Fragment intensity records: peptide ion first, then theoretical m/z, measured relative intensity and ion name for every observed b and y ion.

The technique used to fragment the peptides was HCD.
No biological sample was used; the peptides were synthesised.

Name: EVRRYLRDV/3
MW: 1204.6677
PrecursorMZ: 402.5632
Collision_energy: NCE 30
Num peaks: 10
118.086 18 y1
229.118 12 b2
271.164 82 b4²⁺
352.696 18 b5²⁺
385.219 18 b3
389.214 88 y3
411.235 71 y6²⁺
487.288 29 b7²⁺
502.298 100 y4
665.362 47 y5

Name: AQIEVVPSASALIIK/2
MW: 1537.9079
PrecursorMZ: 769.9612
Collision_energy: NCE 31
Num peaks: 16
147.113 17 y1
200.103 30 b2
260.197 6 y2
313.187 21 b3
373.281 4 y3
442.230 15 b4
450.282 4 y9²⁺
486.365 3 y4
541.298 16 b5
640.366 18 b6
644.434 2 y6
899.556 100 y9
998.624 32 y10
1097.693 14 y11
1226.735 16 y12
1339.820 9 y13

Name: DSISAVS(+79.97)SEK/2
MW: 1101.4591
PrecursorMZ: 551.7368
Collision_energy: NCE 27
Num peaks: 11
147.113 12 y1
203.066 17 b2
316.150 8 b3
403.182 8 b4
450.707 5 y8²⁺
474.219 4 b5
530.186 12 y4
629.254 18 y5
700.291 29 y6
787.323 100 y7
900.407 13 y8

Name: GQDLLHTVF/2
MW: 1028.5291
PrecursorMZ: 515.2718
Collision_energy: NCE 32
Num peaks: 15
166.086 100 y1
186.087 70 b2
265.155 5 y2
301.114 33 b3
332.674 2 b6²⁺
383.198 3 b7²⁺
414.198 5 b4
503.261 39 y4
527.282 2 b5
616.345 16 y5
664.341 10 b6
729.429 7 y6
765.389 22 b7
844.456 43 y7
864.457 16 b8

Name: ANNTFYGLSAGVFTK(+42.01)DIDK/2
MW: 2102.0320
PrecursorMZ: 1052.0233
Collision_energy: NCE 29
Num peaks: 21
147.113 5 y1
186.087 25 b2
262.140 17 y2
300.130 14 b3
375.224 9 y3
401.178 30 b4
490.251 30 y4
548.246 15 b5
660.356 28 y5
711.310 5 b6
761.404 40 y6
881.415 4 b8
908.472 52 y7
1007.541 13 y8
1064.562 67 y9
1135.599 45 y10
1222.631 100 y11
1335.715 20 y12
1392.737 96 y13
1555.800 56 y14
1702.869 9 y15

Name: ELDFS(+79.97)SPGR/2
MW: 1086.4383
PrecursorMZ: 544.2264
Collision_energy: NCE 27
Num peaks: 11
175.119 15 y1
232.140 5 y2
243.134 26 b2
329.193 72 y3
358.161 13 b3
365.650 25 y6²⁺
423.163 5 y7²⁺
479.705 5 y8²⁺
583.224 98 y5
730.292 42 y6
845.319 100 y7

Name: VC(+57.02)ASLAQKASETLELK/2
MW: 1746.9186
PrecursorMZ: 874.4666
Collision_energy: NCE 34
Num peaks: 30
147.113 55 y1
260.106 100 b2
260.197 83 y2
331.143 41 b3
389.239 21 y3
418.175 28 b4
502.324 16 y4
531.260 9 b5
573.822 6 y10²⁺
602.297 11 b6
603.371 25 y5
609.340 7 y11²⁺
623.808 4 b12²⁺
665.882 7 y12²⁺
709.398 7 y13²⁺
730.355 7 b7
732.414 10 y6
744.917 19 y14²⁺
819.446 28 y7
824.932 21 y15²⁺
890.483 53 y8
929.487 19 b9
1018.578 47 y9
1145.562 7 b11
1146.636 31 y10
1217.674 52 y11
1246.610 8 b12
1330.758 11 y12
1417.790 20 y13
1488.827 30 y14

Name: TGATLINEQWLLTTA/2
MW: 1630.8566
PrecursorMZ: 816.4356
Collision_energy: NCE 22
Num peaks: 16
191.103 100 y2
230.114 15 b3
292.150 91 y3
331.161 21 b4
405.234 26 y4
444.245 44 b5
518.318 12 y5
557.329 45 b6
671.372 41 b7
800.415 15 b8
928.473 18 b9
1075.542 17 y9
1114.553 56 b10
1227.637 86 b11
1340.721 71 b12
1441.769 20 b13

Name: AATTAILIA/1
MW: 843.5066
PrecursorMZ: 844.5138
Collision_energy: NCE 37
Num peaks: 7
143.081 15 b2
203.139 11 y2
244.129 32 b3
345.177 51 b4
416.214 100 b5
529.298 39 b6
642.382 3 b7

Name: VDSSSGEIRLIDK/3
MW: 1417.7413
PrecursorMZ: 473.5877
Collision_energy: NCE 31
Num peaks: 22
147.113 18 y1
215.103 31 b2
244.658 4 y4²⁺
262.140 25 y2
302.135 2 b3
322.708 1 y5²⁺
375.224 4 y3
379.250 4 y6²⁺
443.771 7 y7²⁺
472.282 10 y8²⁺
488.308 28 y4
515.798 45 y9²⁺
559.314 35 y10²⁺
602.830 100 y11²⁺
644.409 8 y5
660.344 92 y12²⁺
757.493 11 y6
775.347 1 b8
886.536 4 y7
943.557 20 y8
1030.589 19 y9
1117.621 5 y10

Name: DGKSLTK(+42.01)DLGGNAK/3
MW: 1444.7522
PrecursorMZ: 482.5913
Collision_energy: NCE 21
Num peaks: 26
147.113 2 y1
173.056 2 b2
218.150 1 y2
280.164 9 y6²⁺
301.151 3 b3
301.661 2 b6²⁺
337.677 2 y7²⁺
386.714 13 b7²⁺
388.183 2 b4
389.214 10 y4
422.730 16 y8²⁺
444.227 44 b8²⁺
446.236 100 y5
473.254 10 y9²⁺
500.769 11 b9²⁺
501.267 15 b5
529.280 3 b10²⁺
559.320 31 y6
573.312 2 y11²⁺
602.314 13 b6
637.359 3 y12²⁺
665.870 2 y13²⁺
674.347 52 y7
772.420 6 b7
844.452 4 y8
887.447 37 b8

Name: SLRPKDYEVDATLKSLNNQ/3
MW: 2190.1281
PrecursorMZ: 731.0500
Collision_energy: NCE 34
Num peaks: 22
147.076 100 y1
201.123 15 b2
261.119 18 y2
357.224 43 b3
430.735 12 b7²⁺
495.256 23 b8²⁺
544.790 18 b9²⁺
582.372 8 b5
602.304 17 b10²⁺
688.346 15 b12²⁺
697.399 35 b6
703.373 19 y6
816.457 6 y7
852.452 10 b15²⁺
860.462 14 b7
917.505 10 y8
988.542 11 y9
989.505 29 b8
1088.573 11 b9
1103.569 13 y10
1203.600 16 b10
1488.769 8 b13

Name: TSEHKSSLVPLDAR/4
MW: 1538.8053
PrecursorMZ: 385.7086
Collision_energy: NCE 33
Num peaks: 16
175.119 23 y1
189.087 11 b2
246.156 100 y2
286.164 25 y5²⁺
356.189 1 b10³⁺
361.183 61 y3
379.177 2 b7²⁺
435.719 12 b8²⁺
455.188 5 b4
474.267 26 y4
485.254 6 b9²⁺
571.320 38 y5
583.283 4 b5
670.315 3 b6
757.348 3 b7
870.432 6 b8